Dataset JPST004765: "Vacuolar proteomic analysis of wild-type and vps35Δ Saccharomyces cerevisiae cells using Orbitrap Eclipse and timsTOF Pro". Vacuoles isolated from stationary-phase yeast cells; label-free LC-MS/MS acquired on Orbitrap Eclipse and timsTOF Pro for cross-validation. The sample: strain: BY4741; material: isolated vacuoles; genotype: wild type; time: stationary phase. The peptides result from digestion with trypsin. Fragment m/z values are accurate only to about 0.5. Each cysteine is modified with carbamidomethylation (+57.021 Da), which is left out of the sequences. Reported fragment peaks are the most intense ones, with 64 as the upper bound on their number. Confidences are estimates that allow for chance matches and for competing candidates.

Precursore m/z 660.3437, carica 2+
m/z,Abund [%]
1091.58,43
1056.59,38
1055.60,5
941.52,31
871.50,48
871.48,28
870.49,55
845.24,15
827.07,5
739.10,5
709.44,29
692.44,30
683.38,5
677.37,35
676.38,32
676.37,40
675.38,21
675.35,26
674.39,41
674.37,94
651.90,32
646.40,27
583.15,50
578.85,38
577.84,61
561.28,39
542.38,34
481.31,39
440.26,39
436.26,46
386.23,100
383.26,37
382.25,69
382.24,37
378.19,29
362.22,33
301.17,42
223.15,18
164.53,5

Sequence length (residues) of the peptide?
11 residues long.

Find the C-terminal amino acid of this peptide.
Phenylalanine, written F.

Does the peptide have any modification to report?
No, none.

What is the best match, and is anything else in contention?
HYPYIPVANVF
Estimated probability: 99%

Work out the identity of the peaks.
301.17 = b2; 386.23 = b6(2+); 561.28 = b4; 577.84 = b10(2+); 646.40 = y6; 674.37 = b5; 870.49 = b7; 871.48 = b7 M+1; 941.52 = b8; 1055.60 = b9

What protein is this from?
Probable thioesterase YBR096W (YBR096W, P38256), residues 112 to 122.